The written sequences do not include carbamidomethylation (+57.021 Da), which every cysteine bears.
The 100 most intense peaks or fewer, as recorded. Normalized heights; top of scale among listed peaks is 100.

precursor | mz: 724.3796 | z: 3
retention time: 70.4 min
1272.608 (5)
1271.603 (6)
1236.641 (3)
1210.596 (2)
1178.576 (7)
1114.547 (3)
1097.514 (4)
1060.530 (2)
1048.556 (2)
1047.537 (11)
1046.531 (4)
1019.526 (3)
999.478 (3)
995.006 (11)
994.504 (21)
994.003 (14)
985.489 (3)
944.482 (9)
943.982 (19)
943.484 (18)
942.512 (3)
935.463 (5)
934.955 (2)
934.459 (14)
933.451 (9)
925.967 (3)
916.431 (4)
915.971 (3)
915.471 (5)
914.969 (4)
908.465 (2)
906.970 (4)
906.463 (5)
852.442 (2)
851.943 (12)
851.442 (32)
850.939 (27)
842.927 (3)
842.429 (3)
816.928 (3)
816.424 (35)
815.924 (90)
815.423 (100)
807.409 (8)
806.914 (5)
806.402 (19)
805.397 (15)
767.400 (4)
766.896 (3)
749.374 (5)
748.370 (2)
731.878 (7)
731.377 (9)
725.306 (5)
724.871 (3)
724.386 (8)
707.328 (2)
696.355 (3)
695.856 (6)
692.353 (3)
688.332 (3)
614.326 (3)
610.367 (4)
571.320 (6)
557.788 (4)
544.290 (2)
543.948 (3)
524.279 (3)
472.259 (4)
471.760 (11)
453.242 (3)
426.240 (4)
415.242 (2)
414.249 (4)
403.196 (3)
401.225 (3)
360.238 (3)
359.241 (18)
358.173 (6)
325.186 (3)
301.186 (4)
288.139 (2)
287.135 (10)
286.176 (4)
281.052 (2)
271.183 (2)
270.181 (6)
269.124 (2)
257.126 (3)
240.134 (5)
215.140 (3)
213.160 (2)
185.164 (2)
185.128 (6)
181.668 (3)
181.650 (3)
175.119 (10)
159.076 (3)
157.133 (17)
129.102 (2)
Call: ALTGQAPAAYIGDNTRPDAIR (99%)
Mods: none
Chemical formula: C93H151N29O31
Intensity explained: 74%
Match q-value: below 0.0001
Protein: Cobalamin biosynthesis protein CobN (cobN, O53498)
Residues: 1051-1071
Measured neutral mass: 2170.117 Da
Order not fixed by the main ion series: A1-L2, G12-D13, N14-R16, P17-D18, A19-I20
Fragment annotation:
- a2, 157.133
- int(TG), 159.076
- y1, 175.119
- b2, 185.128
- int(LT), 215.140
- int(APA), 240.134
- int(GQA), 257.126
- int(TGQ-18), 269.124
- b3, 286.176
- int(TGQ), 287.135
- int(TGQ) isotope, 288.139
- b4-18, 325.186
- int(TGQA), 358.173
- y3, 359.241
- int(PAAY), 403.196
- b5-18, 453.242
- y8^2, 471.760
- y8^2 isotope, 472.259
- b6-18, 524.279
- y10^2, 557.788
- y5, 571.320
- y11^2, 614.326
- y12^2, 695.856
- y12^2 isotope, 696.355
- y13^2, 731.377
- y13^2 isotope, 731.878
- y14^2, 766.896
- y14^2 isotope, 767.400
- y15-17^2, 806.914
- y15-17^2 isotope, 807.409
- y15^2, 815.423
- y15^2 isotope, 815.924
- y15^2 2nd isotope, 816.424
- y15^2 3rd isotope, 816.928
- y16-17^2, 842.429
- y16-17^2 isotope, 842.927
- y16^2, 850.939
- y16^2 isotope, 851.442
- y16^2 2nd isotope, 851.943
- y16^2 3rd isotope, 852.442
- y17-17^2, 906.463
- y17-17^2 isotope, 906.970
- y17^2, 914.969
- y17^2 isotope, 915.471
- y17^2 2nd isotope, 915.971
- y8, 942.512
- y18^2, 943.484
- y18^2 isotope, 943.982
- y18^2 2nd isotope, 944.482
- y19-17^2, 985.489
- y19^2, 994.003
- y19^2 isotope, 994.504
- y19^2 2nd isotope, 995.006

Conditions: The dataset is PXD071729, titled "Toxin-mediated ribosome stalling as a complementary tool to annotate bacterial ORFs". Taxon: Mycobacterium tuberculosis H37Rv. The sample was digested using trypsin. The peptides were measured on Orbitrap Eclipse.